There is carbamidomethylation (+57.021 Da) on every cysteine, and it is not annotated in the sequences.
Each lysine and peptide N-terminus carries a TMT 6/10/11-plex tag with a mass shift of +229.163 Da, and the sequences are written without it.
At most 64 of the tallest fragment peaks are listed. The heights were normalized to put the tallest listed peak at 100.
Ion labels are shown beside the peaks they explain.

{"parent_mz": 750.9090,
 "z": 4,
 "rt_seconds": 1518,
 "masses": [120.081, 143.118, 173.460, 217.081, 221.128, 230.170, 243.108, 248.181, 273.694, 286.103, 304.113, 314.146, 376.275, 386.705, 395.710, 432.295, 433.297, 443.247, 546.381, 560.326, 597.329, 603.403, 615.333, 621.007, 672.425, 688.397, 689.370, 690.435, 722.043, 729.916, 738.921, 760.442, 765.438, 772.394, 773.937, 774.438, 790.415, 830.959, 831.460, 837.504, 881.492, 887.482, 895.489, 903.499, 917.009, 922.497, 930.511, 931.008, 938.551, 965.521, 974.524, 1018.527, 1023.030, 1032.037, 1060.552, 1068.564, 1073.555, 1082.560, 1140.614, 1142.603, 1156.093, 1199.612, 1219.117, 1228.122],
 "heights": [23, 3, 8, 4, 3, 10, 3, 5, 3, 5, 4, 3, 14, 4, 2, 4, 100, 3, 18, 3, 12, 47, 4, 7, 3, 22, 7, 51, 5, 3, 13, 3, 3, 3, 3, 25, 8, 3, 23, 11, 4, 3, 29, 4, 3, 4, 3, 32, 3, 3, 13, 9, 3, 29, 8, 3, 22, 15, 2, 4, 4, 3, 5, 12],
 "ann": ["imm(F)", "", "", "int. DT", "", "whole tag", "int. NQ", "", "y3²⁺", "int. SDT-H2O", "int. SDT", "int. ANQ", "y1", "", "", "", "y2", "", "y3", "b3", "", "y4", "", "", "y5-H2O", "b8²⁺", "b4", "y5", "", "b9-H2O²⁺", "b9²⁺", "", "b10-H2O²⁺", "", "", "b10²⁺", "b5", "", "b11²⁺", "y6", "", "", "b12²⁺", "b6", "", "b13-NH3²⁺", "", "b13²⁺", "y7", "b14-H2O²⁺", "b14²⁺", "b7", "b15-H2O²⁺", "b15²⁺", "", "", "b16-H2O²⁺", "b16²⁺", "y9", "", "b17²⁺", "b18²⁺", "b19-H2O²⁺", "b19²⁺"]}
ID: TTQETIDKTANQASDTFSGIGK (prob. 99%)
Calculated mass: 2999.6020 Da; Source protein: Adipogenesis regulatory factor (ADIRF, Q15847); Taxon: Homo sapiens

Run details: Organism: Homo sapiens. Experimental condition: material: sperm from semen; clinical group: normal. Protease: trypsin. Data were collected with HCD fragmentation on Orbitrap Fusion.